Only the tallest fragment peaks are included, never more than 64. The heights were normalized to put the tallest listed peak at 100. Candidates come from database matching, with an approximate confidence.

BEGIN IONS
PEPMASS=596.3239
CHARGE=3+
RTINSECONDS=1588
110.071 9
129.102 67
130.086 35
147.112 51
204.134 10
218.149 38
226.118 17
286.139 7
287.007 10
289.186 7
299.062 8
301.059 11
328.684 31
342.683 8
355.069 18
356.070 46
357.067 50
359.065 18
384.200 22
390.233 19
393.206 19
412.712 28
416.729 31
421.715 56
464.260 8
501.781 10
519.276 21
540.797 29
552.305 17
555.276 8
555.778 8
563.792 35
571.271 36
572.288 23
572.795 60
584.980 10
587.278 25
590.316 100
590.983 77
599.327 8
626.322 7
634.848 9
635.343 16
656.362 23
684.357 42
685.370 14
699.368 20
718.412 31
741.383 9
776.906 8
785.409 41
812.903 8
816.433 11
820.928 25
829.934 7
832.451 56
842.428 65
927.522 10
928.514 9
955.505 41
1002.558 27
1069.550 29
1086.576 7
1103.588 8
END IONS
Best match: RHYGGLTGLNKAETAAK 99%
Molecular formula: C77H127N25O24
Monoisotopic mass: 1785.9486 Da
Precursor error: +0.7 ppm
Explained intensity: 65%
Bond coverage: 12 of 16
Order not shown by the fragments: R1-G5
Marked peaks: 110.071 -> imm H, 129.102 -> y1-H2O, 130.086 -> y1-NH3, 147.112 -> y1, 218.149 -> y2, 286.139 -> b5²⁺, 289.186 -> y3, 342.683 -> b6²⁺, 384.200 -> b7-H2O²⁺, 390.233 -> y4, 393.206 -> b7²⁺, 412.712 -> b8-H2O²⁺, 416.729 -> y8²⁺, 421.715 -> b8²⁺, 464.260 -> y9-H2O²⁺, 501.781 -> y10²⁺, 519.276 -> y5, 552.305 -> y11²⁺, 571.271 -> b5, 590.316 -> y6, 599.327 -> b11²⁺, 634.848 -> b12²⁺, 656.362 -> a6, 684.357 -> b6, 699.368 -> b13²⁺, 718.412 -> y7, 741.383 -> b14-NH3²⁺, 776.906 -> b15-NH3²⁺, 785.409 -> b7, 820.928 -> b16²⁺, 832.451 -> y8, 842.428 -> b8, 927.522 -> y9-H2O, 928.514 -> y9-NH3, 955.505 -> b9, 1002.558 -> y10, 1069.550 -> b10, 1086.576 -> y11-NH3

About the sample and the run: The sample under study is from Homo sapiens. The data were collected using HCD fragmentation.